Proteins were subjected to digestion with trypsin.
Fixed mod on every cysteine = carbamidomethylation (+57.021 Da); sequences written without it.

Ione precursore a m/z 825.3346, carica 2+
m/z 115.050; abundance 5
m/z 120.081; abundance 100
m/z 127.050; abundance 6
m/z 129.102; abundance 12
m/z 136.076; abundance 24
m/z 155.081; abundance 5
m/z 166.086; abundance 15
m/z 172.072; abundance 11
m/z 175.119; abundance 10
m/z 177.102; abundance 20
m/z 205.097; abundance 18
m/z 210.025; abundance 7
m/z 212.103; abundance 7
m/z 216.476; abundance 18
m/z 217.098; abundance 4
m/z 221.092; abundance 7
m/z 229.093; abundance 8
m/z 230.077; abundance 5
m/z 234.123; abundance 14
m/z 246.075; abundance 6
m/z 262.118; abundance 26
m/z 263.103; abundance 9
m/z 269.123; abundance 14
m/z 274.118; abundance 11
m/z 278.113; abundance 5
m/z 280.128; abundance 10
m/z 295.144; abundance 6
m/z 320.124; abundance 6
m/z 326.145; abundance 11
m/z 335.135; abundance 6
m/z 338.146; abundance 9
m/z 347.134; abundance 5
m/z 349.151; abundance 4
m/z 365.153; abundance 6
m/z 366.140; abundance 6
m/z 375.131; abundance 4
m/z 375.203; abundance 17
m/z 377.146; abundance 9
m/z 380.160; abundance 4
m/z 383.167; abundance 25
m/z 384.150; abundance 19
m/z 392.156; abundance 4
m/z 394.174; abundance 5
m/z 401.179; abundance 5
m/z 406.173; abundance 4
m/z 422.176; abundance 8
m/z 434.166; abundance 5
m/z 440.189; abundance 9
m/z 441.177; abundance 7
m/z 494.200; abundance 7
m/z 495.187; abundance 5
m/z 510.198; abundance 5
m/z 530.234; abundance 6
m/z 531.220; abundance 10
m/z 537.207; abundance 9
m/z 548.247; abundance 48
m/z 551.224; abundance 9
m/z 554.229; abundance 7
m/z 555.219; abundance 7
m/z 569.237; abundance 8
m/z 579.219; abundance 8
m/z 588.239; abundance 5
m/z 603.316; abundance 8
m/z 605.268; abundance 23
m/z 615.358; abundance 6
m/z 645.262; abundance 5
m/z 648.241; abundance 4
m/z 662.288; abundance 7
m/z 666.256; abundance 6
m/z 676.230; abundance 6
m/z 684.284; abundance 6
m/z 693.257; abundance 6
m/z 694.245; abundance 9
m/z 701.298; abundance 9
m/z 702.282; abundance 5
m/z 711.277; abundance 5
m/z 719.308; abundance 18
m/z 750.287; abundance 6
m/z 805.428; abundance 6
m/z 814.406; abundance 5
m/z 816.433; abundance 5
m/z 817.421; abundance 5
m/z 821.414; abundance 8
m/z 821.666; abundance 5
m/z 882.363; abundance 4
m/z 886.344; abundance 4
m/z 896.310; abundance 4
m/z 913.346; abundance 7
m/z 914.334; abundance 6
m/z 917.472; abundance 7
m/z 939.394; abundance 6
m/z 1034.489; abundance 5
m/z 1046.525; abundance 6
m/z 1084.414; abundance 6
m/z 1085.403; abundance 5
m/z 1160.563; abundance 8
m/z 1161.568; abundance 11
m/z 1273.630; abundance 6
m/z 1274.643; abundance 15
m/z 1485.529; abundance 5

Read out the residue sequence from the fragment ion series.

For precursor m/z 825.3346 and charge 2+: neutral mass 1648.655 Da.

In the y series, reading runs from the C-terminus and begins at water plus a proton (19.018):
y1 166.086: +147.068 = F
y2 280.128: +114.042 = N
y? 394.174: +114.046 = possibly N, or G + G
y? 548.247: +154.073 = a gap, perhaps G + P
y? 605.268: +57.021 = G
y? 662.288: +57.020 = G
y? 719.308: +57.020 = G
y? 882.363: +163.055 = Y
y? 939.394: +57.031 = G
MH+ minus the last y ion: 710.27 = a gap that this step does not resolve

The b ions, taken from the N-terminus, build up from a proton (1.007):
b2 205.097: +204.090 = a gap, perhaps F + G
b3 262.118: +57.021 = G
b4 377.146: +115.028 = D
b5 434.166: +57.020 = G
b7 711.277: +277.111 = a gap, perhaps N + Y

Result: [204.090]GDG[277.111]GYGGG[154.073][114.046]NF, incomplete where a mass is shown.

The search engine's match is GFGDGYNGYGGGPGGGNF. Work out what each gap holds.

204.090: GF, 204.090 by calculation
277.111: YN, 277.106 by calculation
154.073: PG, 154.074 by calculation
114.046: GG, 114.043 by calculation
Total: 1648.654 Da calculated, 1648.655 Da from the precursor.

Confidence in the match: 99%
Assigned peaks: {"int. GG": 115.050, "Imm-F": 120.081, "Imm-Y": 136.076, "int. GP": 155.081, "y1": 166.086, "int. NG": 172.072, "a2": 177.102, "b2": 205.097, "int. GGP": 212.103, "int. GY": 221.092, "int. GGN": 229.093, "int. GDG": 230.077, "a3": 234.123, "b3": 262.118, "y2-17": 263.103, "int. GGGP": 269.123, "int. YN": 278.113, "y2": 280.128, "y3-17": 320.124, "int. GYN": 335.135, "a4": 349.151, "b4": 377.146, "int. PGGGN": 383.167, "int. GYNG": 392.156, "y4": 394.174, "a5": 406.173, "b5": 434.166, "y6-17": 531.220, "y6": 548.247, "b6-18": 579.219, "y7-17": 588.239, "y7": 605.268, "y8-17": 645.262, "y8": 662.288, "b7-18": 693.257, "b7-17": 694.245, "y9-17": 702.282, "b7": 711.277, "y9": 719.308, "b8-18": 750.287, "y10": 882.363, "b9-18": 913.346, "b9-17": 914.334, "y11": 939.394, "b12-18": 1084.414, "b12-17": 1085.403}